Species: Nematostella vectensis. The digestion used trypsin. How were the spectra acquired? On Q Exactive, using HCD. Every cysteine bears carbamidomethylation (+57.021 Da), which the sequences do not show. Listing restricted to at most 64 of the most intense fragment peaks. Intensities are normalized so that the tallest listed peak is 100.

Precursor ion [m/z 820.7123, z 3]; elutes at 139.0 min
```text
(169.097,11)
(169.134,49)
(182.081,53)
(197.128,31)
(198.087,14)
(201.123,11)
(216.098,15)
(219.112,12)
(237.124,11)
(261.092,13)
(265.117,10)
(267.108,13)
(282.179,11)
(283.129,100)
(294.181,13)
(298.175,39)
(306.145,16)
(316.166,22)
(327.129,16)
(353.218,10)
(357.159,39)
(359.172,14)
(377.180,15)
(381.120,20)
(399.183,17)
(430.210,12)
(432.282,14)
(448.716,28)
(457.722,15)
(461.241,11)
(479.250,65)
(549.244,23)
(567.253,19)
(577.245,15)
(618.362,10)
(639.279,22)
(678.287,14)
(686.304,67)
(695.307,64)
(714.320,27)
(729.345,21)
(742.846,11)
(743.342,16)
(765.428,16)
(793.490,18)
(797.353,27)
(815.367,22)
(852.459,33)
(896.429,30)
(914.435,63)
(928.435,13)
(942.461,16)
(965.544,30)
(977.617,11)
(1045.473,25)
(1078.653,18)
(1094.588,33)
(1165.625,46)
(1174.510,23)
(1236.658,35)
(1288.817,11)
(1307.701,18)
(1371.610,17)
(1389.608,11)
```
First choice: HENSVFTVMENTLVGYCPVTY
Probability correct: 99%
Competing matches: none
Modified residues: only the fixed ones | Intensity explained: 65% | Cleavages seen: 12 of 20 | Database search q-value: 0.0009 | From protein: Vitellogenin (NEMVEDRAFT_v1g205229, A7S177) | Stretches of unproven order: H1-E2, N3-V5, N11-T12, L13-Y16, P18-V19
Peak annotations: [(182.081, "y1"), (283.129, "y2"), (479.250, "y4"), (639.279, "y5"), (267.108, "b2"), (567.253, "b5"), (714.320, "b6"), (815.367, "b7"), (914.435, "b8"), (457.722, "b8(2+)"), (1045.473, "b9"), (1174.510, "b10"), (1389.608, "b12"), (695.307, "b12(2+)"), (265.117, "y2-18"), (461.241, "y4-18"), (549.244, "b5-18"), (797.353, "b7-18"), (399.183, "b7-18(2+)"), (896.429, "b8-18"), (448.716, "b8-18(2+)"), (1371.610, "b12-18"), (686.304, "b12-18(2+)"), (742.846, "b13-18(2+)"), (743.342, "b13-17(2+)"), (169.134, "internal-PV-28"), (197.128, "internal-PV"), (198.087, "internal-NT-18"), (201.123, "internal-TV"), (216.098, "internal-NT"), (261.092, "internal-ME"), (298.175, "internal-PVT"), (357.159, "internal-CPV"), (381.120, "internal-GYC")]